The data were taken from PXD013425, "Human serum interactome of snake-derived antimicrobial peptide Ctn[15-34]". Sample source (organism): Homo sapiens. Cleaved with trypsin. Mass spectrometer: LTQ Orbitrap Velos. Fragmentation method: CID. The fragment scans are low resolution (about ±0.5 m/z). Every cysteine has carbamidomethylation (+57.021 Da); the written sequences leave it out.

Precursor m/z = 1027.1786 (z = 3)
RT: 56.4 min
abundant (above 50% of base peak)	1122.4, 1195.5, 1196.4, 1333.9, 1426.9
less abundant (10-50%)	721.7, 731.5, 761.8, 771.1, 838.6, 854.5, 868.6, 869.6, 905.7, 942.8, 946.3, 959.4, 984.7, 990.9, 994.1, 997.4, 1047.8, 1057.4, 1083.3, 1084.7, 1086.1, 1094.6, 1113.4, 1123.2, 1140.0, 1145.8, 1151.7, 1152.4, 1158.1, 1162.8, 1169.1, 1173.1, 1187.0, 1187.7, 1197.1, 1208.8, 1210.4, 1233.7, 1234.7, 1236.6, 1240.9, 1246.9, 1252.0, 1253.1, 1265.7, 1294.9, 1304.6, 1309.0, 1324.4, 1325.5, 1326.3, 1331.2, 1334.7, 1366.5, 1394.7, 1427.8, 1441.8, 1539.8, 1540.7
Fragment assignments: 731.5 [y7]; 868.6 [y8 +H]; 1162.8 [y10 +FF]; 1233.7 [y11 +A]; 1304.6 [y12 +A]; 1441.8 [y13 +H]; 721.7 [y13(2+)]; 1540.7 [y14 +V]; 771.1 [y14(2+)]; 942.8 [y17(2+) +EVD]; 1122.4 [y21(2+)]; 1195.5 [y22(2+) +F]; 1252.0 [y23(2+) +L]; 1333.9 [y24(2+) +Y]; 1426.9 [y25(2+) +W]; 1539.8 [b13]
Suggested sequence: VKWYLFGMGNEVDVHAAFFHGQALTNK, 99%
Elemental formula: C144H207N37O37S
Precursor mass error: -1.1 ppm
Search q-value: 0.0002
Organism: Homo sapiens
Observed mass: 3078.514 Da
Stretches of unproven order: V1-K2, G7-N10, E11-D13, G21-K27